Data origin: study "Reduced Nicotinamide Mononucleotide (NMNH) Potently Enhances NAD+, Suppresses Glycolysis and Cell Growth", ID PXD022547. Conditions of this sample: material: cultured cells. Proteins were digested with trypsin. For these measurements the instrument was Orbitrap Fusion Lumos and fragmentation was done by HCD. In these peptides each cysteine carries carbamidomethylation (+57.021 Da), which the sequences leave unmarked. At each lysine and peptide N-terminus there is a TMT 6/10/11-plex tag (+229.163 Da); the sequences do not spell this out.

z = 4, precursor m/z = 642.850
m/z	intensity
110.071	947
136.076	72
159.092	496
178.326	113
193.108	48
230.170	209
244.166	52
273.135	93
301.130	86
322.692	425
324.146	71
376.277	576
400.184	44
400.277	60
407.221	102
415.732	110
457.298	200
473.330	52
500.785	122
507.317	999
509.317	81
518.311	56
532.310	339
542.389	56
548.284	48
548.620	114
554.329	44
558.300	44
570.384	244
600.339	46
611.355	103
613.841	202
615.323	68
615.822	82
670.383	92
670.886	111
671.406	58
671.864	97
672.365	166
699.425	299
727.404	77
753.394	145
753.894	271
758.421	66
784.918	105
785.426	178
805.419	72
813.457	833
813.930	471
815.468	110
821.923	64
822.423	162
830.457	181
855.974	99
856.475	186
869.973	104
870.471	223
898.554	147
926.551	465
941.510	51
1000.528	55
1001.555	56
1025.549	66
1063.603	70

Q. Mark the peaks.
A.
110.071 → imm(H)
136.076 → imm(Y)
159.092 → imm(W)
230.170 → whole tag
273.135 → internal HY-CO
301.130 → internal HY
322.692 → y3++
324.146 → internal WH
376.277 → y1
400.184 → internal LNDG
400.277 → b2
407.221 → y4-NH3++
415.732 → y4++
457.298 → b3
500.785 → y6++
507.317 → y2
532.310 → b8++
542.389 → a4
548.284 → y11+++
558.300 → y7++
570.384 → b4
613.841 → b9++
615.323 → y8++
615.822 → y8++ isotope
670.383 → b10++
670.886 → b10++ isotope
671.864 → y9++
699.425 → b5
727.404 → b11++
753.394 → y10++
784.918 → b12++
785.426 → b12++ isotope
821.923 → y11++
830.457 → y4
869.973 → b14++
898.554 → a7
926.551 → b7
1063.603 → b8

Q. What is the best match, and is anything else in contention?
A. GIGIENIHYLNDGLWHMK
Confidence: very strong, 99%